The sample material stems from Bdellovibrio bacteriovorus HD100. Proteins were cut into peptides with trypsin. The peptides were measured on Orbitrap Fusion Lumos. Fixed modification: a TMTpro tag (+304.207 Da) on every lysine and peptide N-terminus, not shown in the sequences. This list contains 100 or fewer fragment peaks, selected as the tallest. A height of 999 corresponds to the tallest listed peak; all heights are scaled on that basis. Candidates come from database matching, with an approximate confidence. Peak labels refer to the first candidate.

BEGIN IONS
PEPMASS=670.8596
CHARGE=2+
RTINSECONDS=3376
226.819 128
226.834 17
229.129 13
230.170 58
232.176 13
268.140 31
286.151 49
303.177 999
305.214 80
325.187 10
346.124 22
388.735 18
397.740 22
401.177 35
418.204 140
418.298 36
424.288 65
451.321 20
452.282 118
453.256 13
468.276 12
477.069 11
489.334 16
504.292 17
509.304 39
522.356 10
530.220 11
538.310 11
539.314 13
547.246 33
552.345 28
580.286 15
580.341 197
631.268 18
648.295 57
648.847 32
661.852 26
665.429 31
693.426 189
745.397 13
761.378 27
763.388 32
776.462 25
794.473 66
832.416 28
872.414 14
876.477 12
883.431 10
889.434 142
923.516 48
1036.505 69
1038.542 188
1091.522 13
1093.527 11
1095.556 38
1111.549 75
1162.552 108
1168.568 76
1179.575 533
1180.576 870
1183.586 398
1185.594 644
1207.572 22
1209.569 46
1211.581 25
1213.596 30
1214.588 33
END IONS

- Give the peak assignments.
  303.177 -> y3 +GAR | 418.204 -> y4 +D | 547.246 -> y5 +E | 648.295 -> y6 +T | 761.378 -> y7 +I | 832.416 -> y8 +A | 889.434 -> y9 +G | 452.282 -> b1 +F | 509.304 -> b2 +G | 580.341 -> b3 +A | 693.426 -> b4 +I | 794.473 -> b5 +T | 923.516 -> b6 +E | 1038.542 -> b7 +D | 1095.556 -> b8 +G | 229.129 -> y2-NH3 | 286.151 -> y3-NH3 | 401.177 -> y4-NH3 | 530.220 -> y5-NH3 | 631.268 -> y6-NH3 | 872.414 -> y9-NH3 | 776.462 -> b5-H2O | 424.288 -> a1 | 552.345 -> a3 | 665.429 -> a4 | 661.852 -> precursor-H2O^2 | 346.124 -> TED internal | 305.214 -> tag ion

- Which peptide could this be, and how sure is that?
  FGAITEDGAR (prob. 99%)

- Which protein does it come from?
  Pilus assembly protein (AZI87_10410, A0A162H3F4), residues 124 to 133 (shared; other genes: 2).

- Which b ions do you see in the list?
  b1, b2, b3, b4, b5, b6, b7 and b8.

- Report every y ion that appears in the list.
  y3, y4, y5, y6, y7, y8 and y9.

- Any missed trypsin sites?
  Count: 0.